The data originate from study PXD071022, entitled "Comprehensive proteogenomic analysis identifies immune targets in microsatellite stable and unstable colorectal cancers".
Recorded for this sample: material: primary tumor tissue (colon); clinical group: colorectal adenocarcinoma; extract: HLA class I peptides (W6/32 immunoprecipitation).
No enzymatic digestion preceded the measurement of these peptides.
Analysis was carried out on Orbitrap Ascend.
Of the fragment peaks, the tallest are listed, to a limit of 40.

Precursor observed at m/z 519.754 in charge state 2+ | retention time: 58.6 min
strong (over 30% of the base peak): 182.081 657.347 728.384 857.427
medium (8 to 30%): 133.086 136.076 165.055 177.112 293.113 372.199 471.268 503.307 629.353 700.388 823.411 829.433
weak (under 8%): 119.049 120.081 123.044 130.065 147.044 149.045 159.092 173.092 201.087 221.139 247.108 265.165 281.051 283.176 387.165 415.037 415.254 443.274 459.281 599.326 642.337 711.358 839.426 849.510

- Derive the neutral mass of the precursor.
  The expression (m/z − 1.00728) × 2 evaluates to 1037.493 Da.

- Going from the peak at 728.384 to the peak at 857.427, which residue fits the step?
  The spacing comes out at 129.043. That corresponds to glutamate (E), residue mass 129.043.

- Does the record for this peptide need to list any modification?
  Nope.

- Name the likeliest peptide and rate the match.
  SQRVWAEY 99%

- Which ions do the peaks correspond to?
  * 857.427 = b7
* 728.384 = b6
* 657.347 = b5
* 182.081 = y1
* 293.113 = y2-H2O
* 700.388 = a6
* 829.433 = a7
* 136.076 = imm Y
* 629.353 = a5
* 471.268 = b4
* 823.411 = y6
* 372.199 = b3
* 201.087 = int AE
* 173.092 = int AE-CO
* 159.092 = imm W
* 443.274 = a4
* 711.358 = b6-NH3
* 387.165 = int WAE

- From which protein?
  Pre-mRNA-processing-splicing factor 8 (PRPF8, Q6P2Q9), residues 1382 to 1389.